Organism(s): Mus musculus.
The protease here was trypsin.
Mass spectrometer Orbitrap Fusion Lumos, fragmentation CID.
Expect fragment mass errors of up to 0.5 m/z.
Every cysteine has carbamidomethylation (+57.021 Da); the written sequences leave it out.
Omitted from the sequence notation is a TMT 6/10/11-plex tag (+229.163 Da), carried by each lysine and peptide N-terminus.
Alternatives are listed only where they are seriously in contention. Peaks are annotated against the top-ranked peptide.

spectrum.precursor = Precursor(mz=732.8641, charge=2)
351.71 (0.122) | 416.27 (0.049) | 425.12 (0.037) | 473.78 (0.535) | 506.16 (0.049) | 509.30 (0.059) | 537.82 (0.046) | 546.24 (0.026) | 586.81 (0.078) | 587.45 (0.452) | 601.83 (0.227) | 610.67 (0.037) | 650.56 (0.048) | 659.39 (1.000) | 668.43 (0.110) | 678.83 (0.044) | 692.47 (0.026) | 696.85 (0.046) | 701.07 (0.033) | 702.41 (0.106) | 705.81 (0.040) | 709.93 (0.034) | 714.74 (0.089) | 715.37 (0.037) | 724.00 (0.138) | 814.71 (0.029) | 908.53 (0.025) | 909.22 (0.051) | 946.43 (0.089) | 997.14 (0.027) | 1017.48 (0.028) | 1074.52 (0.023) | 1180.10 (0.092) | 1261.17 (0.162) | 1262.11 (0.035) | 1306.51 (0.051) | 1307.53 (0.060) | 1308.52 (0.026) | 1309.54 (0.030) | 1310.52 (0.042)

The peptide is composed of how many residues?
The peptide is 9 residues long.

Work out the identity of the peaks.
587.45 = b1, 702.41 = b2, 946.43 = b4, 473.78 = b4++, 1017.48 = b5, 1074.52 = b6, 601.83 = b7++, 659.39 = b8++, 724.00 = precursor-H2O++

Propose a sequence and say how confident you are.
KDEDAGQDE
Match confidence: very high
Alternative assignments: none found

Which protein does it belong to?
S-arrestin (Sag, P20443), residues 395 to 403.

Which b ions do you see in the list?
b1, b2, b4, b5, b6, b7 and b8.